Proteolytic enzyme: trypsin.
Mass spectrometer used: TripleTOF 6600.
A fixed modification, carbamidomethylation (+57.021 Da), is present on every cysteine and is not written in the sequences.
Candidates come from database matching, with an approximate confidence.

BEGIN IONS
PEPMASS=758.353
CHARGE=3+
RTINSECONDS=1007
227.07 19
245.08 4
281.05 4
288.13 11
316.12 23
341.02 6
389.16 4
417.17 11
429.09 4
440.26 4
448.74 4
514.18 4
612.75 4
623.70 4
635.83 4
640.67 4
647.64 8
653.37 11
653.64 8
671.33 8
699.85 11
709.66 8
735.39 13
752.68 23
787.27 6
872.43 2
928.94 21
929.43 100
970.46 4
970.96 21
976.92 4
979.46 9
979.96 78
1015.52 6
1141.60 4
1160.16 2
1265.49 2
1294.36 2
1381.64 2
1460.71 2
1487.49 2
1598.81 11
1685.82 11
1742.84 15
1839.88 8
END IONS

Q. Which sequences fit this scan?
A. [Acetyl]-SDATNGSEAQETTQSQRPAPR
ID confidence: almost certain, 99%

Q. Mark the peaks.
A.
mz,ion
440.26,y4
1141.60,y10
635.83,y11(2+)
699.85,y12(2+)
735.39,y13(2+)
1598.81,y14
1685.82,y15
1742.84,y16
928.94,y17(2+)
979.46,y18(2+)
245.08,b2
316.12,b3
417.17,b4
1839.88,y17-NH3
970.46,y18-H2O(2+)
970.96,y18-NH3(2+)
227.07,b2-H2O
514.18,b5-NH3
787.27,b8-NH3
752.68,precursor-NH3(3+)

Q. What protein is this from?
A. inorganic diphosphatase (CEY00_Acc08323, A0A2R6R7H9), residues 2 to 22.